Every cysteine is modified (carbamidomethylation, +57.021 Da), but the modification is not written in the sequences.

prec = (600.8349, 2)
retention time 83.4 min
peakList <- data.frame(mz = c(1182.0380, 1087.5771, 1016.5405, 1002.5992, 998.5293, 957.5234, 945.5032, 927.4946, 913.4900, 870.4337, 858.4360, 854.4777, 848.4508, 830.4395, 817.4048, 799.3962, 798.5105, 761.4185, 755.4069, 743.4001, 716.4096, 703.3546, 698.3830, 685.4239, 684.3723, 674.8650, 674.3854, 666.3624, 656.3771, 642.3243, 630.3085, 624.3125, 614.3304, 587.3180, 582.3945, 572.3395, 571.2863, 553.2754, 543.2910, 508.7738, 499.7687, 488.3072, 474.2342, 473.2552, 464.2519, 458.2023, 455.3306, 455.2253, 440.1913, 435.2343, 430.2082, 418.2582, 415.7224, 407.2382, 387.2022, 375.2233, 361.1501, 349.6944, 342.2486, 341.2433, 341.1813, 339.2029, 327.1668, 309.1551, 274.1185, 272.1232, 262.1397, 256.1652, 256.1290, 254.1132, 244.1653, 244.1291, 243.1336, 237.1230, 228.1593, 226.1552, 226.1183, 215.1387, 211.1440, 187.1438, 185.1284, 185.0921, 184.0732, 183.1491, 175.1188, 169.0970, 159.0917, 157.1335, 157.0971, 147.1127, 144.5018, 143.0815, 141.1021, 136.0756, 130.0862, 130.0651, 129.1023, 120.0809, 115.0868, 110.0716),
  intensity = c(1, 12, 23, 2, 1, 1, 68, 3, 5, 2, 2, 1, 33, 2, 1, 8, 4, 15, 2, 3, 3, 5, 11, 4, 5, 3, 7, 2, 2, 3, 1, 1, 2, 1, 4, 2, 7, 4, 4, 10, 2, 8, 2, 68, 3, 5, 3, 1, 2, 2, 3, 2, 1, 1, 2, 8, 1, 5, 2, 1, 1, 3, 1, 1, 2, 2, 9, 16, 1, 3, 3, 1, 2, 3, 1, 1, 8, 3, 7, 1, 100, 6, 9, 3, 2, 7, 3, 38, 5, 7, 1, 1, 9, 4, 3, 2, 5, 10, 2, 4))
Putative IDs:
1) LAAPSSWLLDK (confidence 99%)
Calculated mass: 1199.6550 Da
Precursor mass error: +0.2 ppm
Share of listed intensity explained: 75%
From protein: 40S ribosomal protein S4 (A0A0F7SUM4)
Position in protein: 12-22
Taxon: Phaffia rhodozyma
Measured neutral mass: 1199.655 Da
Matched peaks: [(147.1127, "y1"), (262.1397, "y2"), (375.2233, "y3"), (488.3072, "y4"), (674.3854, "y5"), (761.4185, "y6"), (848.4508, "y7"), (945.5032, "y8"), (473.2552, "y8++"), (1016.5405, "y9"), (508.7738, "y9++"), (1087.5771, "y10"), (185.1284, "b2"), (256.1652, "b3"), (129.1023, "y1-H2O"), (130.0862, "y1-NH3"), (244.1291, "y2-H2O"), (656.3771, "y5-H2O"), (830.4395, "y7-H2O"), (415.7224, "y7-H2O++"), (927.4946, "y8-H2O"), (464.2519, "y8-H2O++"), (998.5293, "y9-H2O"), (499.7687, "y9-H2O++"), (157.1335, "a2"), (115.0868, "int(AA-CO)"), (141.1021, "int(AP-CO)"), (143.0815, "int(AA)"), (157.0971, "int(PS-CO)"), (169.0970, "int(AP)"), (185.0921, "int(PS)"), (254.1132, "int(PSS-H2O)"), (256.1290, "int(APS)"), (272.1232, "int(PSS)"), (274.1185, "int(SW)"), (327.1668, "int(AAPS)"), (361.1501, "int(SSW)"), (387.2022, "int(SWL)"), (458.2023, "int(PSSW)"), (474.2342, "int(SSWL)"), (571.2863, "int(PSSWL)"), (684.3723, "int(PSSWLL)"), (159.0917, "imm. W")]

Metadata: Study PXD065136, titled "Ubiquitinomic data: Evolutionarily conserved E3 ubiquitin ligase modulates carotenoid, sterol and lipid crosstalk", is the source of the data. Organism(s): Phaffia rhodozyma. Recorded for this sample: strain: CBS 6938; material: cells; time: 12 h culture; extract: K-ε-GG ubiquitin remnant peptide enrichment. The proteins underwent trypsin digestion. Data were collected with HCD fragmentation on Q Exactive HF-X.